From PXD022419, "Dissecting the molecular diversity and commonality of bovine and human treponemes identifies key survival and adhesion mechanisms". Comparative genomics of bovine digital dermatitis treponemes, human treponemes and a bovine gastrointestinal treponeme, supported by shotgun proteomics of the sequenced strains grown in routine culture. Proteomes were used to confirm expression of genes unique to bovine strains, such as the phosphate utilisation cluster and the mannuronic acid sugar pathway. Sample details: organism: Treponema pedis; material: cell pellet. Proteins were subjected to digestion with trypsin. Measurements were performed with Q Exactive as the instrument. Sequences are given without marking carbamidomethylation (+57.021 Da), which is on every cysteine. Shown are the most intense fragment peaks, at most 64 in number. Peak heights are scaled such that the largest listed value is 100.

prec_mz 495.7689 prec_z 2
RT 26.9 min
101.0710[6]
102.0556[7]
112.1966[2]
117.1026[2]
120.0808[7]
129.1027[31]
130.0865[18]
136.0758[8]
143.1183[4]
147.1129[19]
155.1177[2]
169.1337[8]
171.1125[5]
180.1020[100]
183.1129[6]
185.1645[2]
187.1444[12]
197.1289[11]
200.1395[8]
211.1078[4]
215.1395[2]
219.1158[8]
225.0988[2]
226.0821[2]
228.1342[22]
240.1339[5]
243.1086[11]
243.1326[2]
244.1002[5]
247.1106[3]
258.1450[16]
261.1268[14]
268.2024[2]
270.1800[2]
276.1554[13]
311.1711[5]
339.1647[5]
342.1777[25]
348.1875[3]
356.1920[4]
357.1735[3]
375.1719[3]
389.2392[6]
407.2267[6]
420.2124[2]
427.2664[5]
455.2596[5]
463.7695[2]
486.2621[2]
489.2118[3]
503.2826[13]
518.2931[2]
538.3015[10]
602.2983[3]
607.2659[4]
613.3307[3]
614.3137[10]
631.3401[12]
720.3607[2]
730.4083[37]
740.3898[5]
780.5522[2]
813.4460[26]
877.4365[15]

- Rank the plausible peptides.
  IM[Oxidation]VQNIEK [0.99]

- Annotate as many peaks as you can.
  101.0710 [Q immonium]; 102.0556 [E immonium]; 129.1027 [y1-H2O]; 130.0865 [y1-NH3]; 147.1129 [y1]; 197.1289 [b2-CH4SO]; 258.1450 [y2-H2O]; 261.1268 [b2]; 276.1554 [y2]; 342.1777 [int(VQN)]; 356.1920 [int(QNI)]; 375.1719 [int(M[Oxidation]VQ)]; 389.2392 [y3]; 455.2596 [int(VQNI)]; 463.7695 [precursor-CH4SO++]; 489.2118 [int(M[Oxidation]VQN)]; 503.2826 [y4]; 538.3015 [b5-CH4SO]; 602.2983 [b5]; 613.3307 [y5-H2O]; 614.3137 [y5-NH3]; 631.3401 [y5]; 730.4083 [y6]; 813.4460 [y7-CH4SO]; 877.4365 [y7]

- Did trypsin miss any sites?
  Zero.

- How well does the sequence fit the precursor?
  The theoretical value, m/z 495.7681, yields a relative error of +1.7 ppm.

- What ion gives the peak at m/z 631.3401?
  The identity of the m/z 631.3401 peak is y5: the last 5 residues (QNIEK), charge 1+.

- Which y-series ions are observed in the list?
  y1, y2, y3, y4, y5, y6 and y7.